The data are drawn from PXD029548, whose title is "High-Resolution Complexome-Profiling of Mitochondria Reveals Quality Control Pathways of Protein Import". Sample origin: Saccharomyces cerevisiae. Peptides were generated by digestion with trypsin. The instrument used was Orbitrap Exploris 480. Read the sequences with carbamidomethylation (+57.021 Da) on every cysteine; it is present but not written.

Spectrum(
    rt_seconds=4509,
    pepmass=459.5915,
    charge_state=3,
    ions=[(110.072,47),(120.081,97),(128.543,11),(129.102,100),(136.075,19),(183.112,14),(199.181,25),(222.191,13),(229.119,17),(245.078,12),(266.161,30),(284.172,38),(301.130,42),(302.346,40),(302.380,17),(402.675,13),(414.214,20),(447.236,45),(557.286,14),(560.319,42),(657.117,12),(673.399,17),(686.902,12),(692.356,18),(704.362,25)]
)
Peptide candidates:
  AKLDEFLIYHK (prob. 0.99)
PTMs: none
Molecular formula: C66H101N15O17
Error: +1.9 ppm
Cleavages seen: 4 of 10
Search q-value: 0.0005
Protein match: Small ribosomal subunit protein mS27 (MRP13, P12686)
Location: 46-56
Organism: Saccharomyces cerevisiae
Assigned peaks:
- 284.172: y2
- 447.236: y3
- 560.319: y4
- 673.399: y5
- 704.362: b6
- 129.102: y1-H2O
- 266.161: y2-H2O
- 183.112: b2-NH3
- 229.119: internal-LD
- 245.078: internal-DE
- 301.130: internal-YH
- 414.214: internal-IYH
- 110.072: imm. H
- 120.081: imm. F
- 136.075: imm. Y